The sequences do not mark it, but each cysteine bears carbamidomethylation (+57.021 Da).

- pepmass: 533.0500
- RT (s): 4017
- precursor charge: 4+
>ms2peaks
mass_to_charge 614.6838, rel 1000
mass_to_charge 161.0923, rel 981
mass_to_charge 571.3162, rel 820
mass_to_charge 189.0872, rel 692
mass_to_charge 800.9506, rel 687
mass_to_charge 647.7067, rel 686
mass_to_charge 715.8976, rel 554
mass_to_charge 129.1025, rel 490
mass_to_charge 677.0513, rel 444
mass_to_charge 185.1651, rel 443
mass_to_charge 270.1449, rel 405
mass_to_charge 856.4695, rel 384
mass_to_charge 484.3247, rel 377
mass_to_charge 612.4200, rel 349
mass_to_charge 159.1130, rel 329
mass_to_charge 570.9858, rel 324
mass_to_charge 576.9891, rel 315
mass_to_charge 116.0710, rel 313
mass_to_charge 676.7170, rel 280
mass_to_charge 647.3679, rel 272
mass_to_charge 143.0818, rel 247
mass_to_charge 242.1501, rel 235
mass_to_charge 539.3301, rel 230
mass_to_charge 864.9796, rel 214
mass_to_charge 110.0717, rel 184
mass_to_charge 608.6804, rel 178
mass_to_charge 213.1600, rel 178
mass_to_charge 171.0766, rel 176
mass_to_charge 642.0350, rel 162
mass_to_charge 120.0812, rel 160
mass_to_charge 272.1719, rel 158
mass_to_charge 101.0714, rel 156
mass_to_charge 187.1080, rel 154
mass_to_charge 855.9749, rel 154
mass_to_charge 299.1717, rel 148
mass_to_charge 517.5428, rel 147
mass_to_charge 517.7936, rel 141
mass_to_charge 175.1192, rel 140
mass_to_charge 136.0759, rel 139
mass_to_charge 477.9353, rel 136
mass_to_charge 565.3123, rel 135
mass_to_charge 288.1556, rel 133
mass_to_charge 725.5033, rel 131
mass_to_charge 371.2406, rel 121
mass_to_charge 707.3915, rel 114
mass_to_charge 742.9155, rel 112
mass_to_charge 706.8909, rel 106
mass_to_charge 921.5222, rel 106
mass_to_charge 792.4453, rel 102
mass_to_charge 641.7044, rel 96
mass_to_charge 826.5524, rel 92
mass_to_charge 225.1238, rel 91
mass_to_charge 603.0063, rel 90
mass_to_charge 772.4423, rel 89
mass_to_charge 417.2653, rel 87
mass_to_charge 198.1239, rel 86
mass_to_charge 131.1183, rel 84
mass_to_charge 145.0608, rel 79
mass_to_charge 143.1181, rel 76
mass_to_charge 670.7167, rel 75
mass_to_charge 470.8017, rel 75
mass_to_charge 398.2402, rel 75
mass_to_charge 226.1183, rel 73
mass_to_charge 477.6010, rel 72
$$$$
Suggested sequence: TSVIQGIHTDHNTLKLVPR (prob. 99%)
Modified residues: none; Monoisotopic mass: 2128.1753 Da; Explained intensity: 72%; Protein match: Complex III assembly factor LYRM7 (LYRM7, Q5U5X0); Residues: 68-86; Measured neutral mass: 2128.171 Da; Residues whose order the peaks leave open: T9-D10
Fragment annotation:
| m/z | ion |
|---|---|
| 101.0714 | imm Q |
| 110.0717 | imm H |
| 159.1130 | int. SV-CO |
| 161.0923 | a2 |
| 171.0766 | b2-H2O |
| 175.1192 | y1 |
| 185.1651 | int. VI-CO |
| 187.1080 | int. SV |
| 189.0872 | b2 |
| 213.1600 | int. VI |
| 242.1501 | int. IQ |
| 270.1449 | b3-H2O |
| 272.1719 | y2 |
| 288.1556 | b3 |
| 299.1717 | int. IQG |
| 371.2406 | y3 |
| 398.2402 | int. VIQG |
| 470.8017 | y8(2+) |
| 477.6010 | y12(3+) |
| 484.3247 | y4 |
| 539.3301 | y9(2+) |
| 576.9891 | y15(3+) |
| 612.4200 | y5 |
| 614.6838 | y16(3+) |
| 647.3679 | y11(2+) |
| 647.7067 | y17(3+) |
| 676.7170 | y18(3+) |
| 677.0513 | y18(3+) 13C |
| 706.8909 | y12-H2O(2+) |
| 707.3915 | y12-NH3(2+) |
| 715.8976 | y12(2+) |
| 725.5033 | y6 |
| 772.4423 | y13(2+) |
| 800.9506 | y14(2+) |
| 826.5524 | y7 |
| 855.9749 | y15-H2O(2+) |
| 856.4695 | y15-NH3(2+) |
| 864.9796 | y15(2+) |
| 921.5222 | y16(2+) |

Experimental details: Material from Homo sapiens was analysed. Sample details: strain: K562; material: cytoplasmic fraction; extract: total protein; method: nanoLC-MS/MS Q Exactive Plus, data-dependent; fraction: unfractionated. The protein sample was treated with trypsin for digestion. For these spectra the fragmentation method was HCD.